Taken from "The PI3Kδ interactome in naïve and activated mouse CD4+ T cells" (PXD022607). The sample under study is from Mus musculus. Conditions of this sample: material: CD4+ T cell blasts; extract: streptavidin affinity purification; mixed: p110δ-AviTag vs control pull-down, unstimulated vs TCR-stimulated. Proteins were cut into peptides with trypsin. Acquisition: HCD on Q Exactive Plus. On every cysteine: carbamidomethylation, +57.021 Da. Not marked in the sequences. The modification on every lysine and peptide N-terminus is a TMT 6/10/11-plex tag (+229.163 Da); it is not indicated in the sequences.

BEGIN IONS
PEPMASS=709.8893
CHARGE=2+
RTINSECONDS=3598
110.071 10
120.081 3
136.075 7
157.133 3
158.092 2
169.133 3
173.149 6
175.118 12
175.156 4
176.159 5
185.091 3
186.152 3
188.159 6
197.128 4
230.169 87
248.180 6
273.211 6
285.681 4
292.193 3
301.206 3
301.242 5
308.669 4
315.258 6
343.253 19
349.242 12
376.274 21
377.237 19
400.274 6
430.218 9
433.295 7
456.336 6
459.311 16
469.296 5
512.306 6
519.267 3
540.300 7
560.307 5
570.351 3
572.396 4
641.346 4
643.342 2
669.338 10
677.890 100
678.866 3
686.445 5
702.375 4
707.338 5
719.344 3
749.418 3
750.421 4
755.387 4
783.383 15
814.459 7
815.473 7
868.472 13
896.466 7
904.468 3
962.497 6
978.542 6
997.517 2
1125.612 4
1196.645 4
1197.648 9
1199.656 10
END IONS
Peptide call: FYENIM(ox)K
Match probability: 99%
Formula: C60[13C]8H105N11[15N]2O17S
Calculated monoisotopic mass: 1417.7681 Da
Precursor mass error: -2.9 ppm
Cleavages seen: 6 of 6
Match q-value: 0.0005
Taxon: Mus musculus
Explained peaks: 120.081 imm. F | 136.075 imm. Y | 230.169 tag ion | 349.242 a_1 | 376.274 y_1 | 377.237 b_1 | 459.311 y_2-64 | 512.306 a_2 | 540.300 b_2 | 572.396 y_3-64 | 641.346 a_3 | 669.338 b_3 | 677.890 precursor-64^2+ | 755.387 a_4 | 783.383 b_4 | 815.473 y_5-64 | 868.472 a_5 | 896.466 b_5 | 978.542 y_6-64